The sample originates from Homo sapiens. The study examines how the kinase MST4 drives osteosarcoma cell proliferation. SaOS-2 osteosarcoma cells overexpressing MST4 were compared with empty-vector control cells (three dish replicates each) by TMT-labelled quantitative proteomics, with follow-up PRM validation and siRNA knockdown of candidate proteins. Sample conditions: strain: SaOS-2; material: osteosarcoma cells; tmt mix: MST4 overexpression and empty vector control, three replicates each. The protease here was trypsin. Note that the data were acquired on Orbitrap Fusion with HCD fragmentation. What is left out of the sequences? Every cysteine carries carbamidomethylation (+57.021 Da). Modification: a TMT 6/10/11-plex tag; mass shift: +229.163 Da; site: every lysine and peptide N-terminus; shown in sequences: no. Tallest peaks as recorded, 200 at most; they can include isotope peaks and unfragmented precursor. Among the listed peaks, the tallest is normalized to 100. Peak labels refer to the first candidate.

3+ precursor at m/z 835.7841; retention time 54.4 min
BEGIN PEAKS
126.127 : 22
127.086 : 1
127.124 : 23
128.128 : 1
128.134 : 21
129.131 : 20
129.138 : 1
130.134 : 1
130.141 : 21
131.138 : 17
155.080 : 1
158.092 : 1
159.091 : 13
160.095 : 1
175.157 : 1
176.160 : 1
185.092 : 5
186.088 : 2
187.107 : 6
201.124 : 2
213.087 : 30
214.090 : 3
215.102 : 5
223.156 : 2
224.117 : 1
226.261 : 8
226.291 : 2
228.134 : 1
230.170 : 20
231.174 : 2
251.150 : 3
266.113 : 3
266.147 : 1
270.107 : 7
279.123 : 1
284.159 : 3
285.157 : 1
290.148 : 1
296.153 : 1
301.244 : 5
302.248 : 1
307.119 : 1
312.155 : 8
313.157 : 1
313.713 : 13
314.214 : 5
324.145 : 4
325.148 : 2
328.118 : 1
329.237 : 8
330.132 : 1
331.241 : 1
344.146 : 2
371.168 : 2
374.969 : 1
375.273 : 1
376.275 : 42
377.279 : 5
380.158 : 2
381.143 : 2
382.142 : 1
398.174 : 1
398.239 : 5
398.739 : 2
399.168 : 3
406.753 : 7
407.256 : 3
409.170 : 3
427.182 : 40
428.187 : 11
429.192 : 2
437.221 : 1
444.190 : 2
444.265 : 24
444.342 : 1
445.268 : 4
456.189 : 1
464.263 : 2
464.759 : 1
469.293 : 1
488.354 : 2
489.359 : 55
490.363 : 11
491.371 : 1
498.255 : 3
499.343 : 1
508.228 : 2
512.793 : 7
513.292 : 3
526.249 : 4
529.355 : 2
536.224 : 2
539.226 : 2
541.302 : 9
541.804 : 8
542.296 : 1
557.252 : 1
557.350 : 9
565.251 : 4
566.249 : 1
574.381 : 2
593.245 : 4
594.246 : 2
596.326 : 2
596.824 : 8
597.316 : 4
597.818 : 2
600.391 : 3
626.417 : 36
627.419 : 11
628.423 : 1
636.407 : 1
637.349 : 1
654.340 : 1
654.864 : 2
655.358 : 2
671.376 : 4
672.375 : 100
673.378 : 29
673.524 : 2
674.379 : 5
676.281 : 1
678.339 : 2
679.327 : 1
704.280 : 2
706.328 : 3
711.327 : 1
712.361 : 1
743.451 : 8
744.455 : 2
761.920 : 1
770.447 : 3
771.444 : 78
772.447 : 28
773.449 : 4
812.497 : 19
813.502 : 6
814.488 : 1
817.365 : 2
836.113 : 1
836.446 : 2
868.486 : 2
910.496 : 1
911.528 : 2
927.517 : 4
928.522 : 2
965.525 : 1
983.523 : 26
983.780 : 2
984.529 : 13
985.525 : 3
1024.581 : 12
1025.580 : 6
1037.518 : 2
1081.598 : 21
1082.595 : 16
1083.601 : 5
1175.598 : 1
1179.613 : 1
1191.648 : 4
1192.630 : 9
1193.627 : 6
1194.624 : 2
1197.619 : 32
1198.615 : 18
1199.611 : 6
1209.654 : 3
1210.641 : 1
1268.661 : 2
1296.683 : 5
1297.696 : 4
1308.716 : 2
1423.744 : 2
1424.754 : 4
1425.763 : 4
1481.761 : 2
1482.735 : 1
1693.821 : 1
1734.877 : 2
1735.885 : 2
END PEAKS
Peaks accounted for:
  376.28 y1
  489.36 y2
  626.42 y3
  313.71 y3^2+
  812.50 y4
  406.75 y4^2+
  927.52 y5
  464.26 y5^2+
  1024.58 y6
  512.79 y6^2+
  1081.60 y7
  541.30 y7^2+
  1209.65 y8
  1308.72 y9
  654.86 y9^2+
  1423.74 y10
  761.92 y11^2+
  1734.88 y13
  329.24 b1
  444.27 b2
  557.35 b3
  672.38 b4
  771.44 b5
  868.49 b6
  983.52 b7
  1197.62 b9
  1296.68 b10
  1424.75 b11
  1481.76 b12
  398.24 y4-NH3^2+
  910.50 y5-NH3
  1191.65 y8-H2O
  1192.63 y8-NH3
  596.33 y8-H2O^2+
  596.82 y8-NH3^2+
  965.53 b7-H2O
  1179.61 b9-H2O
  301.24 a1
  529.36 a3
  743.45 a5
  127.09 internal-GP-CO
  155.08 internal-GP
  158.09 internal-QG-CO
  185.09 internal-PD-CO
  186.09 internal-QG
  187.11 internal-DV-CO
  213.09 internal-PD
  215.10 internal-DV
  223.16 internal-HL-CO
  228.13 internal-VQ
  251.15 internal-HL
  270.11 internal-GPD
  285.16 internal-VQG
  312.16 internal-DVP
  324.15 internal-WH
  330.13 internal-DVD
  344.15 internal-DID
  399.17 internal-PDW
  427.18 internal-DVPD
  456.19 internal-GPDW
  526.25 internal-PDVDV
  536.22 internal-PDWH
  159.09 W immonium
  230.17 intact tag
  126.13 reporter
  127.12 reporter
  128.13 reporter
  128.13 reporter
  129.13 reporter
  129.14 reporter
  130.13 reporter
  130.14 reporter
  131.14 reporter
  160.10 W immonium isotope
  214.09 internal-PD isotope
  231.17 intact tag isotope
  302.25 a1 isotope
  313.16 internal-DVP isotope
  314.21 y3^2+ isotope
  325.15 internal-WH isotope
  377.28 y1 isotope
  398.74 y4-NH3^2+ isotope
  407.26 y4^2+ isotope
  428.19 internal-DVPD isotope
  429.19 internal-DVPD 2nd isotope
  445.27 b2 isotope
  490.36 y2 isotope
  491.37 y2 2nd isotope
  513.29 y6^2+ isotope
  541.80 y7^2+ isotope
  627.42 y3 isotope
  628.42 y3 2nd isotope
  673.38 b4 isotope
  674.38 b4 2nd isotope
  744.46 a5 isotope
  772.45 b5 isotope
  773.45 b5 2nd isotope
  813.50 y4 isotope
  928.52 y5 isotope
  984.53 b7 isotope
  985.53 b7 2nd isotope
  1025.58 y6 isotope
  1082.60 y7 isotope
  1083.60 y7 2nd isotope
  1193.63 y8-NH3 isotope
  1194.62 y8-NH3 2nd isotope
  1198.62 b9 isotope
  1199.61 b9 2nd isotope
  1297.70 b10 isotope
  1425.76 b11 isotope
  1735.89 y13 isotope
Best match: VDIDVPDVDVQGPDWHLK - firm, 99%
Modifications: only the fixed ones
Chemical formula: C108[13C]8H179N25[15N]2O34
Calculated mass: 2504.3317 Da
Precursor error: -0.5 ppm
Share of listed intensity explained: 90%
Bond coverage: 17 of 17
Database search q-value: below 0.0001
Taxon: Homo sapiens
Precursor neutral mass: 2504.330 Da
Residues the ladder does not order: none